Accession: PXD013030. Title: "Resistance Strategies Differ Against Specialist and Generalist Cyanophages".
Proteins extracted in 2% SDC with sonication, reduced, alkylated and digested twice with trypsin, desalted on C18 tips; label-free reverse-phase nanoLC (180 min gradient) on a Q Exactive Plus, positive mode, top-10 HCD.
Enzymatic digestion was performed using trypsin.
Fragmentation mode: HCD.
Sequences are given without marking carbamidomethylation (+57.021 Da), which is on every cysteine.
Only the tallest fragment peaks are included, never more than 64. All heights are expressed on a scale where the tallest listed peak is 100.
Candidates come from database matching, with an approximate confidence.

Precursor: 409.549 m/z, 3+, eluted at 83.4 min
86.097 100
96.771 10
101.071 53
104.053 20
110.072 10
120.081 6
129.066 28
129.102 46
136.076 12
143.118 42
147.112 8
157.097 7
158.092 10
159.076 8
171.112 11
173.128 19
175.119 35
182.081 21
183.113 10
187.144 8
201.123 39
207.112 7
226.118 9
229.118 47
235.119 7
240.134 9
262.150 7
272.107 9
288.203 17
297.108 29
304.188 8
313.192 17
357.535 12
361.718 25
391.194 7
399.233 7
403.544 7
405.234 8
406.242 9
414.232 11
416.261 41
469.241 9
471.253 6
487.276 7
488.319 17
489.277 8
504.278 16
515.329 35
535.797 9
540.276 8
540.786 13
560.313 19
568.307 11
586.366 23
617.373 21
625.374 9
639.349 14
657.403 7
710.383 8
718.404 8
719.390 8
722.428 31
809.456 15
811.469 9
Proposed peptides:
#1 GAGTMSPHTVLR (high)
Formula: C51H87N17O16S; Calculated mass: 1225.6237 Da; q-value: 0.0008; Measured neutral mass: 1225.625 Da; Residues whose order the peaks leave open: G1-A2, G3-M5, T9-V10
What each peak is:
imm L/I	86.10
a(2)	101.07
y(1)	175.12
y(6)	722.43
b(2)	129.07
y(6)²⁺	361.72
imm M	104.05
y(5)²⁺	313.19
y(4)	488.32
y(2)	288.20
y(7)	809.46
y(10)-H2O²⁺	540.79
a(3)	158.09
imm H	110.07
y(5)	625.37
y(5)-H2O²⁺	304.19
y(7)²⁺	405.23
precursor-H2O³⁺	403.54